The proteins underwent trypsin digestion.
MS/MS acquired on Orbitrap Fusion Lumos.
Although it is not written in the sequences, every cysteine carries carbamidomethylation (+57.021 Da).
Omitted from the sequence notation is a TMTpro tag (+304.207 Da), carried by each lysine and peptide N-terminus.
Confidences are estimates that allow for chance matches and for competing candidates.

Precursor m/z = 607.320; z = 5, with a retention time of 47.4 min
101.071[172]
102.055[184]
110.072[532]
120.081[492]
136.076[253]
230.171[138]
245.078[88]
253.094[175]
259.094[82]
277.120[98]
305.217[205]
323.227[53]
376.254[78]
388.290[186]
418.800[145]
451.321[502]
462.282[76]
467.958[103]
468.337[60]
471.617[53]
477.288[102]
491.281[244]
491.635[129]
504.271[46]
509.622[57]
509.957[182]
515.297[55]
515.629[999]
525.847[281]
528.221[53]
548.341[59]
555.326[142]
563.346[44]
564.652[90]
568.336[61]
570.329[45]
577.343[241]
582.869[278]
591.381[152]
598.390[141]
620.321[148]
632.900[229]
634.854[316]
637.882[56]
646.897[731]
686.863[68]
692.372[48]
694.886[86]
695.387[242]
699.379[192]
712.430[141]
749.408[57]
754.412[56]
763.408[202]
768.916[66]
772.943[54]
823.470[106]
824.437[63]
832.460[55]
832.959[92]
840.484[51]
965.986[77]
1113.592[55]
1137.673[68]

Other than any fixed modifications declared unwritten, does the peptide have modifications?
None.

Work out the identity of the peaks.
  101.071 immonium Q
  102.055 immonium E
  120.081 immonium F
  136.076 immonium Y
  305.217 tag ion
  376.254 b1
  451.321 y1
  491.281 b2
  568.336 b5-18^2
  577.343 b5^2
  598.390 y2
  620.321 b3
  634.854 b6^2
  699.379 b7^2
  712.430 y3
  754.412 b8-18^2
  763.408 b8^2
  823.470 y4-17
  840.484 y4
  965.986 b11^2

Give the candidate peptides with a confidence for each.
ADETKDEQFEEYVQNFK
Confidence in the match: 99%

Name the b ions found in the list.
b1, b2, b3, b5, b6, b7, b8 and b11.

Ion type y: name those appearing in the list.
y1, y2, y3 and y4.

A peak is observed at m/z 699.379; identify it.
You are looking at b7^2 at m/z 699.379, which corresponds to the first 7 residues (ADETKDE), charge 2+.